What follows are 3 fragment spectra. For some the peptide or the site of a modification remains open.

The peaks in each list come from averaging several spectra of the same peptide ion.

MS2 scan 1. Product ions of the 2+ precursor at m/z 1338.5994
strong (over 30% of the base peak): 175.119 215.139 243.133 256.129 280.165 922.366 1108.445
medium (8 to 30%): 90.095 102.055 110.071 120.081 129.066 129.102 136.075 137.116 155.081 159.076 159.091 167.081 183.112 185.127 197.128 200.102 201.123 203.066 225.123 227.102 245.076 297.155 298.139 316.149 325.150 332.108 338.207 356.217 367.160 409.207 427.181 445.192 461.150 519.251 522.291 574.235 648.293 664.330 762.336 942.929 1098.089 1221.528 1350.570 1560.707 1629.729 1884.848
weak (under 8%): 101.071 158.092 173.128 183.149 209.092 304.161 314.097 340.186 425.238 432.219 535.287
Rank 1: EILSDEPGM[Carbamidomethyl]SPLEIWC[Carbamidomethyl]NESQER
Confidence in the match: 90%
Theoretical neutral mass: 2675.1843 Da
Explained intensity: 61%
Backbone bonds with an ion: 13 of 21
From protein: Phosphoribosylformylglycinamidine synthase (purL, P15254)
Position in protein: 529-550
Peak labels: 101.071 [imm(Q)] | 102.055 [a1] | 155.081 [int. PG] | 158.092 [y1-NH3] | 159.091 [imm(W)] | 173.128 [int. LS-CO] | 175.119 [y1] | 183.112 [int. LS-H2O] | 201.123 [int. LS] | 203.066 [int. SD] | 209.092 [int. EP-H2O] | 215.139 [a2] | 225.123 [b2-H2O] | 227.102 [int. EP] | 243.133 [b2] | 245.076 [int. DE] | 298.139 [int. LSD-H2O] | 304.161 [y2] | 314.097 [int. SDE-H2O] | 316.149 [int. LSD] | 332.108 [int. SDE] | 338.207 [b3-H2O] | 340.186 [int. PLE] | 356.217 [b3] | 425.238 [b4-H2O] | 432.219 [y3] | 445.192 [int. LSDE] | 519.251 [y4] | 574.235 [int. IWC[Carbamidomethyl]N] | 648.293 [y5] | 762.336 [y6] | 922.366 [y7] | 1108.445 [y8] | 1221.528 [y9] | 1350.570 [y10] | 1560.707 [y12] | 1629.729 [y13-H2O]

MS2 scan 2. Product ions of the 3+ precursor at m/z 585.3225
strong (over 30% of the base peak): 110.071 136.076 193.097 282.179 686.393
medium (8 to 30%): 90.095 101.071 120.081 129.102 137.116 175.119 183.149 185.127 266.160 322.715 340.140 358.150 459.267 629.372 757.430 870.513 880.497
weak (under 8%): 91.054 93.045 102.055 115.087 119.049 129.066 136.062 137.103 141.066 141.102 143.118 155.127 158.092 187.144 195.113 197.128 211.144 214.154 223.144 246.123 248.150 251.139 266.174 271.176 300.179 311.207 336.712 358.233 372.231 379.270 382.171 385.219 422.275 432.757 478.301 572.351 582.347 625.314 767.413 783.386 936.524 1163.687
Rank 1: GYHKPIM[Carbamidomethyl]LAGGIGNIR
Confidence in the match: 80%
Also possible: GYHK[Carbamidomethyl]PIMLAGGIGNIR, probability 15%
Localization is not certain.
From protein: Phosphoribosylformylglycinamidine synthase (purL, P15254)
Position in protein: 406-421
Peak labels (first sequence): 101.071 [int. AG-CO] | 110.071 [imm(H)] | 129.066 [int. AG] | 136.076 [imm(Y)] | 158.092 [y1-NH3] | 175.119 [y1] | 183.149 [int. PI-CO] | 185.127 [int. LA] | 193.097 [a2] | 211.144 [int. PI] | 266.160 [int. HK] | 271.176 [y2-NH3] | 340.140 [b3-H2O] | 358.150 [b3] | 385.219 [y3-NH3] | 459.267 [y4] | 572.351 [y5] | 629.372 [y6] | 686.393 [y7] | 757.430 [y8] | 870.513 [y9]

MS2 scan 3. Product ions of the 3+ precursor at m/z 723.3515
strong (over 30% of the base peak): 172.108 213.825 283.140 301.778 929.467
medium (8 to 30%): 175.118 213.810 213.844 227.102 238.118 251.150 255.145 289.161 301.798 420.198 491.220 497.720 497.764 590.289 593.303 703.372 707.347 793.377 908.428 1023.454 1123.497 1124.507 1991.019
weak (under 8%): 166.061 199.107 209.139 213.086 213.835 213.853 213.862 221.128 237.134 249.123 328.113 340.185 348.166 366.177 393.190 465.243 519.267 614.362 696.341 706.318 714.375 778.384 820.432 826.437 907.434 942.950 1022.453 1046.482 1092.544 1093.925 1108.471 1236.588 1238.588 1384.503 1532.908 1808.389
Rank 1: IHDVGAGGLSNAM[Oxidation]PELVSDGGR
Confidence in the match: 99%
Theoretical neutral mass: 2167.0328 Da
Explained intensity: 34%
Backbone bonds with an ion: 13 of 21
From protein: Phosphoribosylformylglycinamidine synthase (purL, P15254)
Position in protein: 500-521
Peak labels: 175.118 [y1] | 251.150 [b2] | 289.161 [y3] | 340.185 [int. PEL] | 348.166 [b3-H2O] | 366.177 [b3] | 465.243 [b4] | 491.220 [y5] | 590.289 [y6] | 593.303 [b6] | 703.372 [y7] | 707.347 [b8] | 820.432 [b9] | 929.467 [y9] | 1092.544 [b12]

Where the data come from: Origin (species): Escherichia coli. The technique used to fragment the peptides was HCD.